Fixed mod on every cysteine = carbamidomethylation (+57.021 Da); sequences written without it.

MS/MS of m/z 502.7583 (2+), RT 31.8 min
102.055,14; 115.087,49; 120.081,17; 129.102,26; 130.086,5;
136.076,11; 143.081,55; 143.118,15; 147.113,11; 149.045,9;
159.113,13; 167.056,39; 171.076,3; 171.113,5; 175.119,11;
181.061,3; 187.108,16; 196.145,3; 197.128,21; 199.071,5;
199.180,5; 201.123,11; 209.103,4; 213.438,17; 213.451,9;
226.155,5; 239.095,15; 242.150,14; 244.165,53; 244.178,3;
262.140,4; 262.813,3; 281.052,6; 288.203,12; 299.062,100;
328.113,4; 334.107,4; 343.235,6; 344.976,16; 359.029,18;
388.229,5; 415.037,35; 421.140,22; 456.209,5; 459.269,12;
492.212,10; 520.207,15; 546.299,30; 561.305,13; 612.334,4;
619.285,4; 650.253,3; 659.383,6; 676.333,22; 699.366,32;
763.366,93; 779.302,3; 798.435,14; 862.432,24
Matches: {"AAVSDAM(ox)VPK": "99%"}
Formula: C42H73N11O15S
Calculated monoisotopic mass: 1003.5008 Da
Precursor mass error: +1.2 ppm
Intensity explained: 45%
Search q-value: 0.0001
Protein match: Ankycorbin (Rai14, Q9EP71)
Protein's organism: Mus musculus
Precursor neutral mass: 1003.502 Da
Order not shown by the fragments: A6-M7
Assignments: 115.087 = a2, 129.102 = y1-18, 130.086 = y1-17, 143.081 = b2, 147.113 = y1, 226.155 = y2-18, 242.150 = b3, 244.165 = y2, 334.107 = int. DAM(ox), 343.235 = y3, 421.140 = int. SDAM(ox), 561.305 = y5, 612.334 = y6-64, 676.333 = y6, 699.366 = y7-64, 763.366 = y7, 798.435 = y8-64, 862.432 = y8

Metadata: Species sampled: Mus musculus. Sample details: strain: mHippoE-2; material: hippocampal cell line lysate; extract: RNA pulldown, streptavidin-agarose, biotin elution. Proteins were digested with trypsin. Mass spectrometer used: Q Exactive HF.